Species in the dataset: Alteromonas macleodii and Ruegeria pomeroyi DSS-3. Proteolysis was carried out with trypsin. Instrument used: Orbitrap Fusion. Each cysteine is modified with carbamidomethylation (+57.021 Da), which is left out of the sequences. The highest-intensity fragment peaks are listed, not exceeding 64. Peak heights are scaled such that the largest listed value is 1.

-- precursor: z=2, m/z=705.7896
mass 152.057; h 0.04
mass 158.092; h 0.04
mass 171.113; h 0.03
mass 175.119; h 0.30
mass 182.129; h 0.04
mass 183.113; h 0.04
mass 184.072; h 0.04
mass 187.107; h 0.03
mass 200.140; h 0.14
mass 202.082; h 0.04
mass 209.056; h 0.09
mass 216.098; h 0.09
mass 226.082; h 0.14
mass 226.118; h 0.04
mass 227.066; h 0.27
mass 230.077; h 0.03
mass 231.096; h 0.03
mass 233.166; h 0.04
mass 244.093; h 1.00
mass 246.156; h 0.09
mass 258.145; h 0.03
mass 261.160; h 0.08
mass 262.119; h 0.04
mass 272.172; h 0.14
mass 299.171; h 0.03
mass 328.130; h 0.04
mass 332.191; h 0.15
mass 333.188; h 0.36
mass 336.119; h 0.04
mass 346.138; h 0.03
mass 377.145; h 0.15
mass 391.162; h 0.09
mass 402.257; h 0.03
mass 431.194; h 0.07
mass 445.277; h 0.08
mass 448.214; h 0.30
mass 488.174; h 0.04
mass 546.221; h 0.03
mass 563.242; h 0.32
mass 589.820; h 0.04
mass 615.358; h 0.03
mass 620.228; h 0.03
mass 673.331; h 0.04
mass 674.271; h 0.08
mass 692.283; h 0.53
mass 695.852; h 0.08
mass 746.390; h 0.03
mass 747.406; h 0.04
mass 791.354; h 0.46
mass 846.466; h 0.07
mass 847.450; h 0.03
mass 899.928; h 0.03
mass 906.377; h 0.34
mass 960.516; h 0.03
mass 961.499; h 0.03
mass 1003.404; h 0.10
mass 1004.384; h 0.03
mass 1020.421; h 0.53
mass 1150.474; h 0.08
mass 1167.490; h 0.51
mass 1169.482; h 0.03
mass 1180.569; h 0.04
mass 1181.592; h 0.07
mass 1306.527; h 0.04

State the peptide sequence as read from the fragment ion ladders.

From precursor m/z 705.7896 and charge 2+, the neutral mass comes to 1409.565 Da.

y series, C-terminal end first, starting from the mass of water plus a proton (19.018):
y1 175.119: +156.101 = R
y2 246.156: +71.037 = A
y3 333.188: +87.032 = S
y4 448.214: +115.026 = D
y5 563.242: +115.028 = D
y6 692.283: +129.041 = E
y7 791.354: +99.071 = V
y8 906.377: +115.023 = D
y9 1020.421: +114.044 = N
y10 1167.490: +147.069 = F
Last y ion to MH+: 243.08 = a mass that would fit D + Q, or E + N, or G + W

b series read N-terminus first; origin at a proton (1.007):
b2 244.093: +243.086 = a mass that would fit D + Q, or E + N, or G + W
b3 391.162: +147.069 = F
b5 620.228: +229.066 = a mass that would fit D + N

Together the steps give <243.086>FNDVEDDSAR, with each open stretch written as its mass.

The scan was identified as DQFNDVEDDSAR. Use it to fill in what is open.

DQ accounts for the 243.086 gap (calc. 243.086).
Peptide mass: 1409.570 Da (calculated).

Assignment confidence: near certain
What each peak is: 175.119 y1; 246.156 y2; 333.188 y3; 448.214 y4; 563.242 y5; 692.283 y6; 791.354 y7; 906.377 y8; 1020.421 y9; 1167.490 y10; 244.093 b2; 391.162 b3; 620.228 b5; 158.092 y1-NH3; 674.271 y6-H2O; 1003.404 y9-NH3; 1150.474 y10-NH3; 226.082 b2-H2O; 227.066 b2-NH3; 488.174 b4-NH3; 216.098 a2; 202.082 int(ND-CO); 230.077 int(ND); 262.119 int(FN); 377.145 int(FND)